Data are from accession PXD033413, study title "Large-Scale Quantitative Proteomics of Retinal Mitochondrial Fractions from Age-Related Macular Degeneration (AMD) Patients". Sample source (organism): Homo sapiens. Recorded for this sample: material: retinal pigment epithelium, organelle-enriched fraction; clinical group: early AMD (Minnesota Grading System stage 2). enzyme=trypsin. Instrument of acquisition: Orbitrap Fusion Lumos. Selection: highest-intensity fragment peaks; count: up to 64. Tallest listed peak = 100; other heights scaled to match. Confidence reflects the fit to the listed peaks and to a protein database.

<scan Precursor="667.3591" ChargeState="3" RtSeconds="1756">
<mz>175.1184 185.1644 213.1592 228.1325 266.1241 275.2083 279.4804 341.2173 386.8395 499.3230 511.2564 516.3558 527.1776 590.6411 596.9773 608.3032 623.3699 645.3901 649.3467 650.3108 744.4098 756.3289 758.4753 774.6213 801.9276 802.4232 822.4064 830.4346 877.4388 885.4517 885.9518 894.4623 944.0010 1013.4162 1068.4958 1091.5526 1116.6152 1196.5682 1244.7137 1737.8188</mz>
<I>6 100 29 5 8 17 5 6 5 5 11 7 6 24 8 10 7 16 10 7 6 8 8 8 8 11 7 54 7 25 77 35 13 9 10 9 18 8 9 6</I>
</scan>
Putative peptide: LVQGDQDKTEQLEQLKK
Confidence: secure
Also possible: none in contention
Modified residues: none; Formula: C85H146N24O31; Bond coverage: 11 of 16; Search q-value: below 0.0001; Taxon: Homo sapiens; Stretches of unproven order: Q6-D7, T9-Q11, Q14-L15
Fragment assignments:
- 275.2083: y2
- 516.3558: y4
- 645.3901: y5
- 758.4753: y6
- 1116.6152: y9
- 1244.7137: y10
- 744.4098: y12 2+
- 801.9276: y13 2+
- 830.4346: y14 2+
- 894.4623: y15 2+
- 944.0010: y16 2+
- 213.1592: b2
- 341.2173: b3
- 499.3230: y4-NH3
- 885.4517: y15-H2O 2+
- 885.9518: y15-NH3 2+
- 185.1644: a2
- 228.1325: VQ internal
- 802.4232: y13 2+ isotope